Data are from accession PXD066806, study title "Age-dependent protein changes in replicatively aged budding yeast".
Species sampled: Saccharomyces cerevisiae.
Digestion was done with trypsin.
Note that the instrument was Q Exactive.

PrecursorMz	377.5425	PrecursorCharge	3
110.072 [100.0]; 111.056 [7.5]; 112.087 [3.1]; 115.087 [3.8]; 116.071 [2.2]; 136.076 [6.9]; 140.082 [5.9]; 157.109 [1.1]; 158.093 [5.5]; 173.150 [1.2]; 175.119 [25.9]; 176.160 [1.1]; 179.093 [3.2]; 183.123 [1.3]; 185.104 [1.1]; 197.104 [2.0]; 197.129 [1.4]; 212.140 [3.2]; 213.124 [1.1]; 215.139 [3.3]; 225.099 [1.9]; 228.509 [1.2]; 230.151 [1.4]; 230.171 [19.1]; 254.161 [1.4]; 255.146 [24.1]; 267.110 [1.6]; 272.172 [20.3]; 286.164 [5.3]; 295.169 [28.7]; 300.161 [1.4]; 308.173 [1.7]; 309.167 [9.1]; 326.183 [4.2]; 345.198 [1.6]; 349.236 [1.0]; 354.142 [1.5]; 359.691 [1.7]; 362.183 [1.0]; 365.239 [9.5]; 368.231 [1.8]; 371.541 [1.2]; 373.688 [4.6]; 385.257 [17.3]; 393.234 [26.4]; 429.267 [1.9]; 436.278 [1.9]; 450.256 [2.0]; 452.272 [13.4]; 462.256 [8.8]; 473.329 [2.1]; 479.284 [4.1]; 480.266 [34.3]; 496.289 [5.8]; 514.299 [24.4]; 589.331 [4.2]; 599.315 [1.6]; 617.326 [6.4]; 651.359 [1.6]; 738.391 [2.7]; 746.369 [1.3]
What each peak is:
110.07  immonium H
112.09  immonium R-NH3
136.08  immonium Y
157.11  y1-H2O
158.09  y1-NH3
175.12  y1
197.10  internal SH-CO
225.10  internal SH
230.17  cleaved tag
254.16  y2-H2O
255.15  y2-NH3
267.11  internal HE
272.17  y2
300.16  b3-H2O^2
309.17  b3^2
326.18  y5^2
354.14  internal SHE
365.24  a1
368.23  y3-NH3
371.54  precursor-H2O^3
373.69  b4^2
385.26  y3
393.23  b1
452.27  a2
462.26  b2-H2O
480.27  b2
496.29  y4-H2O
514.30  y4
589.33  a3
599.32  b3-H2O
617.33  b3
651.36  y5
738.39  y6
746.37  b4
Putative peptide: [TMT6plex]-YSHELPR (confident)
PTMs: a TMT 6/10/11-plex tag on the N-terminus
Formula: C48[13C]4H80N13[15N]O14
Calculated mass: 1129.6083 Da
Intensity explained: 81%
Bond coverage: 6 of 6
Precursor neutral mass: 1129.606 Da
Specificity: one end was not made by the enzyme